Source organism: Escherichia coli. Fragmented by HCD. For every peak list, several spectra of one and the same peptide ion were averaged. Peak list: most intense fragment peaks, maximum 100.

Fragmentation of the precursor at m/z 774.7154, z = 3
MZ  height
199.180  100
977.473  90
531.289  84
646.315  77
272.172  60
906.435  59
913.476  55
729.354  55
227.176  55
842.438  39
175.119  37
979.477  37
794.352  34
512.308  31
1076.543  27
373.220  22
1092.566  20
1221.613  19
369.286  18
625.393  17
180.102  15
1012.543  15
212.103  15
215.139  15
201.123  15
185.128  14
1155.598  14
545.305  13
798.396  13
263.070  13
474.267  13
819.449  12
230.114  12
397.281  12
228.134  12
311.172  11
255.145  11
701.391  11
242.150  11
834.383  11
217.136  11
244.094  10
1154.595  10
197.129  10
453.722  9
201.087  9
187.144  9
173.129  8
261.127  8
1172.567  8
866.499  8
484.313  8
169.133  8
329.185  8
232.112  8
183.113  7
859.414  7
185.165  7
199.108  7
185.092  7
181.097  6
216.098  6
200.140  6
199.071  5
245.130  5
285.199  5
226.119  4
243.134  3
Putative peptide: IIGIDLGTTN(+0.98)SC(+57.02)VAIM(+15.99)DGTTPR 0.99
Chemical formula: C96H164N26O36S2
Theoretical neutral mass: 2321.1243 Da
Bond coverage: 13 of 21
Protein match: Chaperone protein DnaK (dnaK, P0A6Y8)
Position in protein: 4-25
Order not fixed by the main ion series: G3-I4, G7-C12, I15-M16
Fragment annotation:
- y1, 175.119
- y2, 272.172
- y3, 373.220
- y4, 474.267
- y5, 531.289
- y6, 646.315
- y8, 906.435
- y8^2, 453.722
- y9, 977.473
- y10, 1076.543
- b2, 227.176
- b4, 397.281
- b5, 512.308
- b6, 625.393
- y2-NH3, 255.145
- y7-CH4SO, 729.354
- y8-CH4SO, 842.438
- y9-CH4SO, 913.476
- y10-CH4SO, 1012.543
- y11-CH4SO, 1172.567
- b9-H2O, 866.499
- a2, 199.180
- a4, 369.286
- a5, 484.313
- TP-H2O internal, 181.097
- AI internal, 185.128
- TP internal, 199.108
- IM(+15.99) internal, 261.127
- M(+15.99)D internal, 263.070